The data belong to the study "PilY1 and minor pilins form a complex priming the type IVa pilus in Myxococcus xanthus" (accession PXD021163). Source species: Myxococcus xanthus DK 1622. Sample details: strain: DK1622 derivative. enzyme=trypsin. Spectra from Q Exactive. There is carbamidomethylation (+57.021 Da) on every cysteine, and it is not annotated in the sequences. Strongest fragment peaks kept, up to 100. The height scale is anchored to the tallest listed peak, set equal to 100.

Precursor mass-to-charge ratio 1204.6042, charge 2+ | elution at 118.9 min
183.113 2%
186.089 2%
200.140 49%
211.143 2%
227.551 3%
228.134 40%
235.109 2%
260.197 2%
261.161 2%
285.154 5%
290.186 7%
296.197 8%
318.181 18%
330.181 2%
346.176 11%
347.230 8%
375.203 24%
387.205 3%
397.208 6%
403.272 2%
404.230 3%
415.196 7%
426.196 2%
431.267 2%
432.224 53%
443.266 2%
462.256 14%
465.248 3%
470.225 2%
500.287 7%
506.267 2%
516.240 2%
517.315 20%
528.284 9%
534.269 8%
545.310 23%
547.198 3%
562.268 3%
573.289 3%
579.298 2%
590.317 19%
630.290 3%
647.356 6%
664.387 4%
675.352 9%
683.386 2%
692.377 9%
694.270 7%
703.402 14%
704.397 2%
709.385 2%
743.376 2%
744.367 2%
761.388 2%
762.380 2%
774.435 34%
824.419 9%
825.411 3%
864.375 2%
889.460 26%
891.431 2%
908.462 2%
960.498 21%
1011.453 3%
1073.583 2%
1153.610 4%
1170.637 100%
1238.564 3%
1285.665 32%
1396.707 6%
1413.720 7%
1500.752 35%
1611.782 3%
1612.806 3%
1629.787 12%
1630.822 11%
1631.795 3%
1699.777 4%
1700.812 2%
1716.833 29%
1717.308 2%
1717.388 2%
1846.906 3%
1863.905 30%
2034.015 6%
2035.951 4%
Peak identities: y2 +IK 260.197, y3 +S 347.230, y4 +D 462.256, y5 +Q 590.317, y6 +L 703.402, y7 +A 774.435, y8 +D 889.460, y9 +A 960.498, y10 +L 1073.583, y11 +P 1170.637, y12 +D 1285.665, y13 +Q 1413.720, y14 +S 1500.752, y15 +E 1629.787, y16 +S 1716.833, y17 +F 1863.905, y19 +GI 2034.015, b2 +NI 228.134, b3 +F 375.203, b4 +G 432.224, b5 +I 545.310, b6 +F 692.377, b8 +SE 908.462, b11 +SQD 1238.564, y5-NH3 573.289, y11-NH3 1153.610, y13-NH3 1396.707, y15-H2O 1611.782, b4-NH3 415.196, b5-NH3 528.284, b6-NH3 675.352, b7-H2O 761.388, b7-NH3 762.380, b8-NH3 891.431, a2 200.140, a4 404.230, a5 517.315, a6 664.387, internal PL 211.143, internal FS 235.109, internal IF 261.161, internal IFG 318.181, internal DPLA 397.208, internal IFGI 431.267, internal FGIF 465.248
Proposed peptide: NIFGIFSESQDPLADALQDSIK
ID confidence: low, 50%
Runners-up: NLFGIFSESQDPLADALQDSIK (low, 50%)
The sequence fits with Ile and with Leu.
Observed mass: 2407.194 Da